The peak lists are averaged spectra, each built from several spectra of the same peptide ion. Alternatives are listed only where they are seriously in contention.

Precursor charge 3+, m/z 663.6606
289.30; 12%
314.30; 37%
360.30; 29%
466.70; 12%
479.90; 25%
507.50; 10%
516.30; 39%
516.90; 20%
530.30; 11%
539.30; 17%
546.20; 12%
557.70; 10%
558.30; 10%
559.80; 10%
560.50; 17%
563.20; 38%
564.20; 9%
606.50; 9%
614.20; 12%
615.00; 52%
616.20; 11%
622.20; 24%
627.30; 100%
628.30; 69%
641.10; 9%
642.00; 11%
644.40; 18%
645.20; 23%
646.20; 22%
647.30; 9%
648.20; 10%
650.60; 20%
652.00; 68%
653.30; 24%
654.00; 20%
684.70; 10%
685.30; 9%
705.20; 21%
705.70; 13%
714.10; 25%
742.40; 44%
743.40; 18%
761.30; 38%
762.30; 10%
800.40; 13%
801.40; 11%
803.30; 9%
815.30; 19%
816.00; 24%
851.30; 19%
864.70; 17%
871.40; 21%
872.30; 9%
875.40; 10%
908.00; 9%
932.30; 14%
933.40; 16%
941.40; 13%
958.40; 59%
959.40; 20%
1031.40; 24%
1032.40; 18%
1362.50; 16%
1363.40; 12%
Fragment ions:
- 360.30: y3+
- 530.30: y5+
- 627.30: y6+
- 314.30: y6++
- 742.40: y7+
- 871.40: y8+
- 958.40: y9+
- 479.90: y9++
- 557.70: y11++
- 615.00: y12++
- 714.10: y14++
- 563.20: b5+
- 761.30: b7+
- 875.40: b8+
- 466.70: b9++
- 1031.40: b10+
- 516.30: b10++
- 559.80: b11++
- 1362.50: b13+
- 815.30: b16++
- 908.00: b18++
- 941.40: y9-NH3+
- 546.20: b5-NH3+
- 645.20: b6-NH3+
- 564.20: b5+ isotope
- 743.40: y7+ isotope
- 762.30: b7+ isotope
- 872.30: y8+ isotope
- 959.40: y9+ isotope
- 1032.40: b10+ isotope
- 1363.40: b13+ isotope
Putative peptide: QDYGVVVNGVSEDPGLANR
Probability: 0.99
Modified residues: none
Formula: C84H133N25O31
Monoisotopic mass: 1987.9599 Da
Share of listed intensity explained: 56%
Order taken from the database: Q1-V5, G15-L16, A17-N18

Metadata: The sample comes from Rattus norvegicus. Fragmented using CID. Fragment masses are of low resolution, good to about 0.5 m/z.